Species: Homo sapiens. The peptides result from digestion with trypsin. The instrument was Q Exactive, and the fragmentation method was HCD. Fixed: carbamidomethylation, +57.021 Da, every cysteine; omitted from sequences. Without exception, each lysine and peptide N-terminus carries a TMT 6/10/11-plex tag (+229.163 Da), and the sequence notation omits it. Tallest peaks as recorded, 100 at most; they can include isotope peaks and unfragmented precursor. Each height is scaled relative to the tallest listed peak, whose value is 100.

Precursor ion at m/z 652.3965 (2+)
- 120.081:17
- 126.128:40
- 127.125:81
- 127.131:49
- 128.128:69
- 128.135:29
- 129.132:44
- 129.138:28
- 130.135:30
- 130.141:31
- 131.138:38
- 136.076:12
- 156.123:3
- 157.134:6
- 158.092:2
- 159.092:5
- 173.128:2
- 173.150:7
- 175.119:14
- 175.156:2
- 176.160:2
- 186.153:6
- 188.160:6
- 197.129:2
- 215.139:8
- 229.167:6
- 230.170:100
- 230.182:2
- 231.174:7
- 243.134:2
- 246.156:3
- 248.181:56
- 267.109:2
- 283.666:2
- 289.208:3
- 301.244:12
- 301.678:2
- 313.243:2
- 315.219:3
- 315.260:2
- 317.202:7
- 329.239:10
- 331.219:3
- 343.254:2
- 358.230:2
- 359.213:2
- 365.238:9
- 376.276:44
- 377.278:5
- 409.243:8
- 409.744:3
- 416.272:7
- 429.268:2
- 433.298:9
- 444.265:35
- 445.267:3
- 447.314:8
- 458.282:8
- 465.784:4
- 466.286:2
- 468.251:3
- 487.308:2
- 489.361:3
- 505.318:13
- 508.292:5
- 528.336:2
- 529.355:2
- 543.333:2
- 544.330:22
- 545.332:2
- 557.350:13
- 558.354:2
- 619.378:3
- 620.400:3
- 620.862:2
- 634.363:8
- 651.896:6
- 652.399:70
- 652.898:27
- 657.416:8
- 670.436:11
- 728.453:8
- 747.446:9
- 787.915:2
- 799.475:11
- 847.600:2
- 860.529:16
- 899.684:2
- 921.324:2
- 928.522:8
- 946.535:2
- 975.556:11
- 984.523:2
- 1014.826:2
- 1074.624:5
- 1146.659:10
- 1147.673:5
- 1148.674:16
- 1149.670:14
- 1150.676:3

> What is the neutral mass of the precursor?
1302.778 Da = 2 × (m/z − 1.00728).

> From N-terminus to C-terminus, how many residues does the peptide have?
Peptide length = 7 residues.

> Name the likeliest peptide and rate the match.
VDLLEEK - 0.99

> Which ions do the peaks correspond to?
  376.276 y1
  505.318 y2
  634.363 y3
  747.446 y4
  860.529 y5
  975.556 y6
  329.239 b1
  444.265 b2
  557.350 b3
  670.436 b4
  799.475 b5
  928.522 b6
  487.308 y2-H2O
  301.244 a1
  416.272 a2
  529.355 a3
  652.399 prec²⁺
  230.170 cleaved tag
  126.128 reporter ion
  127.125 reporter ion
  127.131 reporter ion
  128.128 reporter ion
  128.135 reporter ion
  129.132 reporter ion
  129.138 reporter ion
  130.135 reporter ion
  130.141 reporter ion
  131.138 reporter ion
  231.174 cleaved tag M+1
  377.278 y1 M+1
  445.267 b2 M+1
  558.354 b3 M+1
  652.898 prec²⁺ M+1

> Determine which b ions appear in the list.
b1, b2, b3, b4, b5 and b6.

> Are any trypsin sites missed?
Count: 0.

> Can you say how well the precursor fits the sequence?
Calc. m/z 652.3973, error -1.2 ppm.